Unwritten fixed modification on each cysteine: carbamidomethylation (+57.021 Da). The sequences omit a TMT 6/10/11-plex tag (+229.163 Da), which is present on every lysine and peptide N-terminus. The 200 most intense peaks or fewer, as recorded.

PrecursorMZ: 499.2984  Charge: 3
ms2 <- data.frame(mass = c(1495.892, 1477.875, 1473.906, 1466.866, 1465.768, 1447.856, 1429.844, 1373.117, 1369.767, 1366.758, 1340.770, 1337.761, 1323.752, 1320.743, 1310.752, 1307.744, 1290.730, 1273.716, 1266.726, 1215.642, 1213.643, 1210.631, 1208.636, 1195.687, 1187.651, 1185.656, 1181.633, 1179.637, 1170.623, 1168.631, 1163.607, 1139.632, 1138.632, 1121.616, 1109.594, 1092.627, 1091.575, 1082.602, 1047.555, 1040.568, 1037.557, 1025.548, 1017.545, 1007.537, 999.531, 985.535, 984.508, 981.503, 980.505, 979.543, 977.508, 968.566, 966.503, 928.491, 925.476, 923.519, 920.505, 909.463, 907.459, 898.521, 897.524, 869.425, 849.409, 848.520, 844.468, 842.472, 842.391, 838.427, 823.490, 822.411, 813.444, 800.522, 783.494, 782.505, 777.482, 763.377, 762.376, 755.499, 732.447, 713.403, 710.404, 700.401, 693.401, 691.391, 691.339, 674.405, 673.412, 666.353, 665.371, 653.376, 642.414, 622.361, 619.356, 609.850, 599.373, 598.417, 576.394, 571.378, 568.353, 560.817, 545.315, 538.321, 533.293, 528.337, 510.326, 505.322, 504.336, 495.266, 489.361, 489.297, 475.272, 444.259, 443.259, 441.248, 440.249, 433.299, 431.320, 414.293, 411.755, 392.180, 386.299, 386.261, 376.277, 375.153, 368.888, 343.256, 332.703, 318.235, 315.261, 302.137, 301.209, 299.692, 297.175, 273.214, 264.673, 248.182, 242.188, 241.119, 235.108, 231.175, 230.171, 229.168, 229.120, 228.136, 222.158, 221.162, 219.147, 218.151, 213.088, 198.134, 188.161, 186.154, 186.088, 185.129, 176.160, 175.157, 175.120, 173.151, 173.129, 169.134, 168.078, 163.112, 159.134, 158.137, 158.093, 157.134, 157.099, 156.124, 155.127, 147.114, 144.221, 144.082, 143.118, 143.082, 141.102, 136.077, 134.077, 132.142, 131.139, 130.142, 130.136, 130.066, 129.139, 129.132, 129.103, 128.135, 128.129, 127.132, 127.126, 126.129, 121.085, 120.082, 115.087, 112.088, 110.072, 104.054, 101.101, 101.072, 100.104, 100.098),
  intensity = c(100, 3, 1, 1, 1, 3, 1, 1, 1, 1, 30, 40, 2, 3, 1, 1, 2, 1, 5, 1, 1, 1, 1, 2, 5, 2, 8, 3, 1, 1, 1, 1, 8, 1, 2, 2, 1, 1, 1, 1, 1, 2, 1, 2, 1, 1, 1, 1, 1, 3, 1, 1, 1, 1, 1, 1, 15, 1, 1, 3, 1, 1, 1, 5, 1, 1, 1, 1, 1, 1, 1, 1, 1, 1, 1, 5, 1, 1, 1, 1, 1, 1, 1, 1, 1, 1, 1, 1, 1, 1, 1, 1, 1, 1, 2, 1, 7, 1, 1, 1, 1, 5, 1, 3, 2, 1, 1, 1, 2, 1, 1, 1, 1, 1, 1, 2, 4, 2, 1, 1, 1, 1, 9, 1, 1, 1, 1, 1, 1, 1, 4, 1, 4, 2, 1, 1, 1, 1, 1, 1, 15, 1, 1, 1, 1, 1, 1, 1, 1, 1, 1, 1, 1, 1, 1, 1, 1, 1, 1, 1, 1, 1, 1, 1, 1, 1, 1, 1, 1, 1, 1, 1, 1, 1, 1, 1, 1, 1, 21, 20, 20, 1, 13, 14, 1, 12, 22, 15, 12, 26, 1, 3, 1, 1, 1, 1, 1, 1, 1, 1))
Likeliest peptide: ALNAALDSIK, carrying a sodium ion in place of a proton (+21.982 Da) at an undetermined site [0.90]
Protein match: DNA-binding protein HU family (hupB3, Q0K1U9)
Organism: Cupriavidus necator
Measured neutral mass: 1494.873 Da
Peak identities:
prec 1495.892
reporter 126.129
reporter 128.129
reporter 131.139
reporter 130.142
reporter 130.136
b7 920.505
tag ion 230.171
reporter 127.132
reporter 129.132
reporter 129.139
reporter 128.135
reporter 127.126
y1 376.277
y3 576.394
b1 301.209
b3 528.337
a8 979.543
y9 1195.687
b8 1007.537
b4 599.373
y2 489.361
b3-H2O 510.326
b2 414.293
a1 273.214
y8 1082.602
y4 713.403
y6 897.524
tag ion iso1 231.175
y7 968.566
b6 783.494
a4 571.378
reporter iso1 132.142
y8-NH3 2+ 533.293
a2 386.299
a6 755.499

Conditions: The specimen is from Cupriavidus necator H16. Recorded for this sample: strain: H16; material: cells. The proteins were cleaved with trypsin. Spectra were acquired on Q Exactive. Fragment m/z values are singly charged equivalents where a charge could be assigned, and as recorded otherwise.